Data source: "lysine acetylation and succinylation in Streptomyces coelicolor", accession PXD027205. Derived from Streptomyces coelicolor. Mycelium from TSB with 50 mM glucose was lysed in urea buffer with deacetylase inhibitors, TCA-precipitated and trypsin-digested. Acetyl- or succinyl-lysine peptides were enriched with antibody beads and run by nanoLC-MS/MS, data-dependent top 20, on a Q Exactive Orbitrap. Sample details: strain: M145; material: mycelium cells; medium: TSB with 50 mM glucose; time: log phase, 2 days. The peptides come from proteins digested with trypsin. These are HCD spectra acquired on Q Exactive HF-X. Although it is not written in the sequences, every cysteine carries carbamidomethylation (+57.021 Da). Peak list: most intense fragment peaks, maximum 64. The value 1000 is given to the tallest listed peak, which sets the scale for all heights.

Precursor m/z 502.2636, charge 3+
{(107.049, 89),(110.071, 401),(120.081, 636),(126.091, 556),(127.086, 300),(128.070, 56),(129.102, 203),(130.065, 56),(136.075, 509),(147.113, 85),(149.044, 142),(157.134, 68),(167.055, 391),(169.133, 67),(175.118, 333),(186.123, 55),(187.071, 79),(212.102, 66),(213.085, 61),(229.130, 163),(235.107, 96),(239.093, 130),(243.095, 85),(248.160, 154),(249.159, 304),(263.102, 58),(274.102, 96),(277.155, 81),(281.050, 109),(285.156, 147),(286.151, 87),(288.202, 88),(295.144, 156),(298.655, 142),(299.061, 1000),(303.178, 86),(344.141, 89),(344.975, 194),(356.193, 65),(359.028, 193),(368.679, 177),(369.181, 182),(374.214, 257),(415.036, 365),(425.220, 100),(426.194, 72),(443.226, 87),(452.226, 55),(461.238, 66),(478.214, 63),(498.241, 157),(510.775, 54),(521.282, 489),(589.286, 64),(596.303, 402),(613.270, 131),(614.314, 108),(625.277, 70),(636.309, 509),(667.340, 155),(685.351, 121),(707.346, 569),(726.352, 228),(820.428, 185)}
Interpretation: ETVNK(+42.01)ALADFAQR, confident, 99%
Mods: acetylation on K5
Elemental formula: C65H105N19O22
Calculated monoisotopic mass: 1503.7682 Da
Mass error: +0.5 ppm
Share of listed intensity explained: 39%
Bond coverage: 8 of 12
Protein: CRP-like cAMP-activated global transcriptional regulator (SCO3571, Q9XA42)
Peak assignments:
120.081  immonium F
126.091  immonium K(ac)-NH3
175.118  y1
213.085  b2-H2O
286.151  y2-NH3
298.655  b5-H2O^2
303.178  y2
356.193  internal-NK(+42.01)A
374.214  y3
426.194  b4-H2O
521.282  y4
596.303  b5-H2O
614.314  b5
636.309  y5
667.340  b6-H2O
685.351  b6
707.346  y6
820.428  y7